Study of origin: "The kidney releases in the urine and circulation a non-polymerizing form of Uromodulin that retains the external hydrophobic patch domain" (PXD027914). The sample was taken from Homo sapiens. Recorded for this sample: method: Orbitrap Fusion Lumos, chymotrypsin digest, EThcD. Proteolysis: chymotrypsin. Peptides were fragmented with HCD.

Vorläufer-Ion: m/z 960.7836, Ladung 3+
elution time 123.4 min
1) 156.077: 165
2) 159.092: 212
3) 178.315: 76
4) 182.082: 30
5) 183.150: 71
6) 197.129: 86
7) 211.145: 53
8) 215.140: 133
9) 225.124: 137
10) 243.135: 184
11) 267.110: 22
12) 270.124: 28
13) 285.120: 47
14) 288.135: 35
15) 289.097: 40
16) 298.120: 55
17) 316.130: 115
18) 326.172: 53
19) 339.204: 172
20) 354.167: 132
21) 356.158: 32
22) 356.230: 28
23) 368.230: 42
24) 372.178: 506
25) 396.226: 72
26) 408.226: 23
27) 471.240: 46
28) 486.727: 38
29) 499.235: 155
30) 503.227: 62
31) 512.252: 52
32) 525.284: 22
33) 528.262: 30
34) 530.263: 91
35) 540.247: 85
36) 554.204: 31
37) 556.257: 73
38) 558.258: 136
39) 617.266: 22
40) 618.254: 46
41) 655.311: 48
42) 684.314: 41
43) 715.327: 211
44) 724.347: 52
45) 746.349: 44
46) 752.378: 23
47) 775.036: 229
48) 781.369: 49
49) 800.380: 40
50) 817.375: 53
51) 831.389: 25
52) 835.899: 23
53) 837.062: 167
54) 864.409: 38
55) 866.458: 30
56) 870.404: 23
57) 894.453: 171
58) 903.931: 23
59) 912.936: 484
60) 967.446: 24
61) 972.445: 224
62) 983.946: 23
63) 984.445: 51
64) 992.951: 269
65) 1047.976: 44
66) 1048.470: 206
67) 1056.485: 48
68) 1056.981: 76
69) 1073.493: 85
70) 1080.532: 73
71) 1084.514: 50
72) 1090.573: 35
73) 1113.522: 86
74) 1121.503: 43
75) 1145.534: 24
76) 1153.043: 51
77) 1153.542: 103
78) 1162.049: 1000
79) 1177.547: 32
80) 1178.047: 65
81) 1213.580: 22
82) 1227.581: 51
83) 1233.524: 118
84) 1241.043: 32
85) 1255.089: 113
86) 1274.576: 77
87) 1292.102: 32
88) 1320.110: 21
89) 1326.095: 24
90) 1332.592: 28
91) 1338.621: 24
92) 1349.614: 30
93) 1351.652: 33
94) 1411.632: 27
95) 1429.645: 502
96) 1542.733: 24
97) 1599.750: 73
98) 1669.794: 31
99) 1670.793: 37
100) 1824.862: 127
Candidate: ELEWPIQC(cam)PGAGLPVC(cam)TPEKDFAEH
P(correct): 0.99
Modified residues: carbamidomethylation on C8 and carbamidomethylation on C16; Formula: C128H190N32O40S2; Calculated mass: 2879.3259 Da; Error: +1.1 ppm; Cleavages seen: 22 of 24; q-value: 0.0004; Protein's organism: Homo sapiens; Measured neutral mass: 2879.329 Da; Order not shown by the fragments: E1-L2, P18-E19
Fragment matches:
- y1, 156.077
- W immonium, 159.092
- internal PI-CO, 183.150
- internal PV, 197.129
- internal PI, 211.145
- a2, 215.140
- b2-H2O, 225.124
- b2, 243.135
- y2-H2O, 267.110
- y2, 285.120
- internal EW-CO, 288.135
- internal QC(cam), 289.097
- internal EW-H2O, 298.120
- internal EW, 316.130
- internal PIQ, 339.204
- b3-H2O, 354.167
- y3, 356.158
- b3, 372.178
- internal PGAGL, 396.226
- y8++, 486.727
- internal PIQC(cam), 499.235
- y4, 503.227
- internal WPIQ, 525.284
- a4, 530.263
- b4-H2O, 540.247
- b4, 558.258
- y10++, 617.266
- y5, 618.254
- b5, 655.311
- y12++, 715.327
- y6, 746.349
- y14++, 800.380
- y15++, 835.899
- y22+++, 837.062
- y16++, 864.409
- y17-H2O++, 903.931
- y17++, 912.936
- y8, 972.445
- y18-H2O++, 983.946
- y18-NH3++, 984.445
- y18++, 992.951
- y19-H2O++, 1047.976
- y19-NH3++, 1048.470
- b8, 1056.485
- y19++, 1056.981
- y9, 1073.493
- y20++, 1113.522
- y21-H2O++, 1153.043
- b9, 1153.542
- y21++, 1162.049
- y10, 1233.524
- y22++, 1255.089
- y11, 1332.592
- b12, 1338.621
- y12-H2O, 1411.632
- y12, 1429.645
- y13, 1542.733
- y14, 1599.750
- y15, 1670.793
- y17, 1824.862